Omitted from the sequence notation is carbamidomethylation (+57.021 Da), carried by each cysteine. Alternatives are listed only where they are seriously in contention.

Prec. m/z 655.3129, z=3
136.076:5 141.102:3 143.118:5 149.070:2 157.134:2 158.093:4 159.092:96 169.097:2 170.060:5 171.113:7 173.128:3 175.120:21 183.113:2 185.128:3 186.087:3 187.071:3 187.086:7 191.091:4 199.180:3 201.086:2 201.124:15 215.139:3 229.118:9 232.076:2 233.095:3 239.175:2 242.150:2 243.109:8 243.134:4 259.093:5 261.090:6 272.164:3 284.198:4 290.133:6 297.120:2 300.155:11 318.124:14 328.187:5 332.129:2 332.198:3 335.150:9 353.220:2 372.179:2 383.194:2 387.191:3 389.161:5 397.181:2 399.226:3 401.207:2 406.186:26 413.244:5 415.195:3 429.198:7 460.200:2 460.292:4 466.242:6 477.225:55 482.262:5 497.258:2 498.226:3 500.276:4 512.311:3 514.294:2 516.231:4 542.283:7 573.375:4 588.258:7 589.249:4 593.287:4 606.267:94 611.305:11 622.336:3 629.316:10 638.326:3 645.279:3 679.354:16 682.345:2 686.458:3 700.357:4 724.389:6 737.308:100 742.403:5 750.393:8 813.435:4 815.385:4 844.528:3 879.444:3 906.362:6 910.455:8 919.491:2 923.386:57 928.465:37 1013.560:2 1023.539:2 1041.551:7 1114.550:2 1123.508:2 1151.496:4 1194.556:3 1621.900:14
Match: IGLEESLADIWMEAACR
ID confidence: 99%
PTMs: only the fixed ones | Chemical formula: C84H134N22O28S2 | Calculated mass: 1962.9179 Da | Share of listed intensity explained: 78% | Cleavages seen: 15 of 16 | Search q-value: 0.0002 | From protein: dTDP-6-deoxy-L-talose 4-dehydrogenase (NAD(P)(+)) (tal1, A0ABY3YZP2) | Precursor neutral mass: 1962.917 Da | Stretches of unproven order: I1-G2
Ion assignments:
* 175.120 = y1
* 335.150 = y2
* 406.186 = y3
* 477.225 = y4
* 606.267 = y5
* 737.308 = y6
* 923.386 = y7
* 1151.496 = y9
* 171.113 = b2
* 284.198 = b3
* 413.244 = b4
* 542.283 = b5
* 629.316 = b6
* 742.403 = b7
* 813.435 = b8
* 928.465 = b9
* 1041.551 = b10
* 158.093 = y1-NH3
* 318.124 = y2-NH3
* 389.161 = y3-NH3
* 460.200 = y4-NH3
* 588.258 = y5-H2O
* 906.362 = y7-NH3
* 611.305 = b6-H2O
* 724.389 = b7-H2O
* 910.455 = b9-H2O
* 1023.539 = b10-H2O
* 143.118 = a2
* 1013.560 = a10
* 157.134 = int LA-CO
* 173.128 = int SL-CO
* 183.113 = int SL-H2O
* 185.128 = int LA
* 187.071 = int AD
* 201.086 = int EA
* 201.124 = int SL
* 215.139 = int LE-CO
* 229.118 = int DI
* 232.076 = int AC
* 233.095 = int ME-CO
* 243.134 = int LE
* 259.093 = int EE
* 261.090 = int ME
* 300.155 = int GLE
* 332.129 = int MEA
* 372.179 = int LEE
* 387.191 = int SLAD
* 401.207 = int ESLA
* 429.198 = int GLEE
* 159.092 = imm W

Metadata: Taxon: Streptomyces rimosus subsp. rimosus. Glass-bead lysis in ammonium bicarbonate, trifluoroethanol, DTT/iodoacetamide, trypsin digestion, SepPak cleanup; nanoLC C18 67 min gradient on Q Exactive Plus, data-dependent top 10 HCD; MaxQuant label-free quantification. Conditions of this sample: material: cells. The proteins underwent trypsin digestion. Peaks come from MaxQuant's processed lists, in which most multiply charged fragments are given as 1+.